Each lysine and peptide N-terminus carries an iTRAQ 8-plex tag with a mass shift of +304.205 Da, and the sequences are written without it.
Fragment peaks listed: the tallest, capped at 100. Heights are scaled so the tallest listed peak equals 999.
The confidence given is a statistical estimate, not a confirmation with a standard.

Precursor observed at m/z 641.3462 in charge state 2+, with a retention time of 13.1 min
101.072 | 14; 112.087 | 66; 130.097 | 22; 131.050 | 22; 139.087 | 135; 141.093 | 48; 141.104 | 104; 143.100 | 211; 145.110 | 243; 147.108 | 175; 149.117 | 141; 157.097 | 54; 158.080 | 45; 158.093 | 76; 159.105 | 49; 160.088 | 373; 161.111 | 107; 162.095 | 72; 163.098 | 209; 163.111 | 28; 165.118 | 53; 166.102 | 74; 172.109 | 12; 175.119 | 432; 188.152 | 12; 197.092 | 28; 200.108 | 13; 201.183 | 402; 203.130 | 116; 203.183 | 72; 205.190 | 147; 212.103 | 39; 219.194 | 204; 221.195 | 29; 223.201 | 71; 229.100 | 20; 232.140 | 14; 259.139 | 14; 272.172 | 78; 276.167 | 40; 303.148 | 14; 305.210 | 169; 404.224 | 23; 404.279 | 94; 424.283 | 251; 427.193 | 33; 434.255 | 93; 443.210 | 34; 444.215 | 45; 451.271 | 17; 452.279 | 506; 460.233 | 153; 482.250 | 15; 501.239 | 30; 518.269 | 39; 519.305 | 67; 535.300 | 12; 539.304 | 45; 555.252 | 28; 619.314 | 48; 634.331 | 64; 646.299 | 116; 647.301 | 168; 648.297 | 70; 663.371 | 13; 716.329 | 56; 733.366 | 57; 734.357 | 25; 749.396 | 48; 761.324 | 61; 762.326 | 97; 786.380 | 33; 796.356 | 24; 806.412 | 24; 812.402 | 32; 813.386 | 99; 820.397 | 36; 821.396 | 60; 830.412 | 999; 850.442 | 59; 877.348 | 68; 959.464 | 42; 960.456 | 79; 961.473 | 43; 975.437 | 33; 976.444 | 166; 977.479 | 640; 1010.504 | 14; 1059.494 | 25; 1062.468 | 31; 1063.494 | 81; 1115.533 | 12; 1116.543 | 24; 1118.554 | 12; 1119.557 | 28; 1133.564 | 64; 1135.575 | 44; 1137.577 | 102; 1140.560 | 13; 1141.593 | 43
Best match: FPNTNQTR - almost certain
Matched intensity: 30% | Observed mass: 1280.678 Da
Matched peaks: y1 175.12, y2 276.17, y3 404.22, y4 518.27, y5 619.31, y6 733.37, y7 830.41, b1 452.28, b3 663.37, y1-NH3 158.09, y2-NH3 259.14, y4-NH3 501.24, y6-NH3 716.33, y7-H2O 812.40, y7-NH3 813.39, a1 424.28, internal-PNTN 427.19, internal-PNTNQ 555.25, immonium Q 101.07, immonium R-NH3 112.09

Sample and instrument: Species of origin: Acanthochromis polyacanthus. Experimental condition: material: whole brain; time: juvenile, 5 weeks old; extract: protein, tryptic peptides, SCX fractionated; mixed channels: control and elevated CO2 (short-term, long-term, inter-generational) for sensitive and tolerant parental phenotypes. Enzyme used for proteolysis: trypsin. The spectra were recorded on Q Exactive HF.